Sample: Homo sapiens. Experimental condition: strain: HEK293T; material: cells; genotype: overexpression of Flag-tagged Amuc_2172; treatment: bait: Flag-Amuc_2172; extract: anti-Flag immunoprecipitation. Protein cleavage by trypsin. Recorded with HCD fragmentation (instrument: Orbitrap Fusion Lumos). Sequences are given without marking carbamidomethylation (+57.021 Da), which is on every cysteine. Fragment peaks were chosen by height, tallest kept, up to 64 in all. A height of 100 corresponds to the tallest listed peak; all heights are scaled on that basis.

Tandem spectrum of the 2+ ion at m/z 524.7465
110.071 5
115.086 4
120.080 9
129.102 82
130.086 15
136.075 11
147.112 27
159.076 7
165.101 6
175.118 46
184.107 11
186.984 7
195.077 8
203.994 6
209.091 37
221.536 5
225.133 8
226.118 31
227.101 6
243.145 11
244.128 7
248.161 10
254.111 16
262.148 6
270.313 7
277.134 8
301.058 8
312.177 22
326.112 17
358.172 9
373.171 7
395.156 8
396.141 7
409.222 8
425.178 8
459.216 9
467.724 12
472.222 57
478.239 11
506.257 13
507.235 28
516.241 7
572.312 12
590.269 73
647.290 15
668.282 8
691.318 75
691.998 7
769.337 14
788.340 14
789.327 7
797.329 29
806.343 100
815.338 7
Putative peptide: NKDTPACSR 99%
Molecular formula: C40H69N15O16S
Backbone bonds with an ion: 6 of 8
Source protein: Condensin-2 complex subunit D3 (NCAPD3, P42695)
Position in protein: 1478-1486
Species: Homo sapiens
What each peak is: y1 at 175.118, y2 at 262.148, y5 at 590.269, y6 at 691.318, y7 at 806.343, y8^2 at 467.724, b2 at 243.145, b3 at 358.172, b4 at 459.216, y7-18 at 788.340, y7-17 at 789.327, y7-17^2 at 395.156, b2-18 at 225.133, b2-17 at 226.118, b7-18 at 769.337, internal KD at 244.128